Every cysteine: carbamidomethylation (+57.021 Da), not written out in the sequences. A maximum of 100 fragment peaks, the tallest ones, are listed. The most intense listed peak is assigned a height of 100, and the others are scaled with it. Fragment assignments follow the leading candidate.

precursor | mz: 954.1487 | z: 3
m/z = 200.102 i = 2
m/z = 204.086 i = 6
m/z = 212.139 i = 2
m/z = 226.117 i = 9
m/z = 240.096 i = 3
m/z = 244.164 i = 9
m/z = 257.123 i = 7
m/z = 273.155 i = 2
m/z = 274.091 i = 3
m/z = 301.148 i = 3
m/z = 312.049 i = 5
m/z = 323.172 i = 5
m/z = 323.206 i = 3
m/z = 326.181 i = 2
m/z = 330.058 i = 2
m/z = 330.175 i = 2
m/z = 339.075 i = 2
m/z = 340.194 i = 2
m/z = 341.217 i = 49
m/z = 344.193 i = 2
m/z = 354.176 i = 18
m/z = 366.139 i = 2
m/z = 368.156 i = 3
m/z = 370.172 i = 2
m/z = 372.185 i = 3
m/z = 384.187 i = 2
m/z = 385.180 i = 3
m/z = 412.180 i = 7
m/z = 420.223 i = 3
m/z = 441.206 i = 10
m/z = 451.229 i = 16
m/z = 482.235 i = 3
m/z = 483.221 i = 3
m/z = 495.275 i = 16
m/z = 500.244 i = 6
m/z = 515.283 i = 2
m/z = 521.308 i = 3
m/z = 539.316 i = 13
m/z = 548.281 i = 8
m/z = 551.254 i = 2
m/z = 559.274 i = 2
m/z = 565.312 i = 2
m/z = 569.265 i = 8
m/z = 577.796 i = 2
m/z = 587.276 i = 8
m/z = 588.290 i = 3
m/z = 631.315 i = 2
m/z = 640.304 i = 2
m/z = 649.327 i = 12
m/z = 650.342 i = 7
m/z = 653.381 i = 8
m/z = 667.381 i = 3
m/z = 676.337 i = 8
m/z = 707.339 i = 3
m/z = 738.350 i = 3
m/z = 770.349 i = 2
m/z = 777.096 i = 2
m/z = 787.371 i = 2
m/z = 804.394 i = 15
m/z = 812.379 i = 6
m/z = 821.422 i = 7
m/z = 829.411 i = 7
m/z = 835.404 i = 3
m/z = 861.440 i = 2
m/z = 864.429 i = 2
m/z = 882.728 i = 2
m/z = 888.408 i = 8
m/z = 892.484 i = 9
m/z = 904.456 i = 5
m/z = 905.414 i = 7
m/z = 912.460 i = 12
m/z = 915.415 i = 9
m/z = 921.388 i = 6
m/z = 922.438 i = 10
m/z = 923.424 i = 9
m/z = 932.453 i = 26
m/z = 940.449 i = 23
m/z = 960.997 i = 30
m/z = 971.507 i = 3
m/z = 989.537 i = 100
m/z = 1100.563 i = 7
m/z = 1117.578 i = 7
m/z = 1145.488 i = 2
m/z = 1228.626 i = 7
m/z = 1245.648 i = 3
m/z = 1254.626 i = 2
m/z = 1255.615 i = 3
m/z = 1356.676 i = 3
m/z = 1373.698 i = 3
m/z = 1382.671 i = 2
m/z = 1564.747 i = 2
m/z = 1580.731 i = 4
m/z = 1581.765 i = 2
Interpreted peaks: y2 +PK 244.164, y3 +P 341.217, y5 +PT 539.316, y6 +Q 667.381, y8 +PQ 892.484, y9 +P 989.537, y9++ 495.275, y10 +Q 1117.578, y11 +Q 1245.648, y12 +Q 1373.698, y16++ 912.460, y17++ +P 960.997, b4 301.148, b5 +A 372.185, b6 +Q 500.244, b7 +S 587.276, b9 +PQ 812.379, b10 +Q 940.449, y3-H2O 323.206, y5-H2O 521.308, y6-NH3 650.342, y10-NH3 1100.563, y11-NH3 1228.626, y12-NH3 1356.676, b5-H2O 354.176, b6-H2O 482.235, b6-NH3 483.221, b7-H2O 569.265, b10-H2O 922.438, b10-NH3 923.424, a4 273.155, a5 344.193, int. AQ 200.102, int. PQ 226.117, int. QQ 257.123, int. QPP 323.172, int. AQSP 384.187, int. QQQ 385.180, int. QPPP 420.223, int. QSPQ 441.206, int. PQQP 451.229, int. PQQPP 548.281, int. PPQQPT 649.327, int. PPPQQQ 676.337, int. PPQQQQ 707.339, int. PQQQQQ 738.350
Ranking: {"GSGVAQSPQQPPPQQQQQPPQQPTPPK": "99%"}
Modifications: none
Calculated mass: 2859.4264 Da
Precursor error: -0.7 ppm
Backbone bonds with an ion: 16 of 26
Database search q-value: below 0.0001
Protein match: Phosphofurin acidic cluster sorting protein 1 (PACS1, A0A1D5R6F6)
Location: 22-48
Order not shown by the fragments: G1-V4, P8-Q9, P12-Q15, P20-Q21, P23-T24, P26-K27

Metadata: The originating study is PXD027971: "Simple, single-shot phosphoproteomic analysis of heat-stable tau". The study's record names Macaca mulatta and Rattus norvegicus. Digestion protease: trypsin. Data were collected on Q Exactive.